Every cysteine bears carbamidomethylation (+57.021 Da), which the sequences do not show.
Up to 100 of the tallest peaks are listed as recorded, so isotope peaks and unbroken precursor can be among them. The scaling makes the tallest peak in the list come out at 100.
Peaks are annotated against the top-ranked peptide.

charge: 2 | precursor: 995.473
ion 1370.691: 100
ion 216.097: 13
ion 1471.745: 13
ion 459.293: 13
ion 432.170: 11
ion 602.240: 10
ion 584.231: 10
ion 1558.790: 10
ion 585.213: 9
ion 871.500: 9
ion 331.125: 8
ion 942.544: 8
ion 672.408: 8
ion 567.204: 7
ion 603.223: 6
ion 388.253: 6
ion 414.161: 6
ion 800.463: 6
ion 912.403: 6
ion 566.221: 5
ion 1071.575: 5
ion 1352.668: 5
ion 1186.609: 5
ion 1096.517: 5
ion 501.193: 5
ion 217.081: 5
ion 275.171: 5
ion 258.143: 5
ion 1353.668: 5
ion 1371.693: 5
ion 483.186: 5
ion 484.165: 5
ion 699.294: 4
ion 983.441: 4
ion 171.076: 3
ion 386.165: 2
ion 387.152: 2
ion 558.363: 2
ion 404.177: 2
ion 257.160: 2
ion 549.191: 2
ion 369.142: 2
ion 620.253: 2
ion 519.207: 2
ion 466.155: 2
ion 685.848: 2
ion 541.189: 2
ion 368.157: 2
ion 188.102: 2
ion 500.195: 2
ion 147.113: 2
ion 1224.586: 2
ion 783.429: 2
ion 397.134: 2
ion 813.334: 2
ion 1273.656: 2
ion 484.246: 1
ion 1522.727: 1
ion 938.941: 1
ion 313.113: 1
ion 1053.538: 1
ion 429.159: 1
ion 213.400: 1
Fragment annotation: 147.113 = y1 | 188.102 = internal-NT-CO | 216.097 = internal-NT | 217.081 = b2 | 257.160 = y2-H2O | 258.143 = y2-NH3 | 275.171 = y2 | 313.113 = b3-H2O | 331.125 = b3 | 387.152 = internal-DEAA | 388.253 = y3 | 404.177 = a4 | 414.161 = b4-H2O | 429.159 = internal-PSDE | 432.170 = b4 | 459.293 = y4 | 500.195 = internal-PSDEA | 501.193 = b5-H2O | 519.207 = b5 | 558.363 = y5 | 602.240 = b6-H2O | 603.223 = b6-NH3 | 620.253 = b6 | 672.408 = y6 | 685.848 = y13++ | 699.294 = b7-H2O | 783.429 = y7-NH3 | 800.463 = y7 | 871.500 = y8 | 942.544 = y9 | 1071.575 = y10 | 1186.609 = y11 | 1273.656 = y12 | 1352.668 = y13-H2O | 1353.668 = y13-H2O M+1 | 1370.691 = y13 | 1371.693 = y13 M+1 | 1471.745 = y14 | 1558.790 = y15
Sequence: TDNTSTPSDEAAQNVALQK - very high, 99%
Formula: C80H132N24O35
Matched intensity: 79%
From protein: Universal stress protein (NMQ05_02110, A0ACD4B7J3)
Location: 2-20
Measured neutral mass: 1988.931 Da
Residues whose order the peaks leave open: T1-D2

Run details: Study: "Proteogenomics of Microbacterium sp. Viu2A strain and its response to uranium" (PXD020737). The sample comes from Microbacterium sp. Recorded for this sample: strain: Viu2A. Cleavage enzyme: trypsin. Run on Q Exactive HF.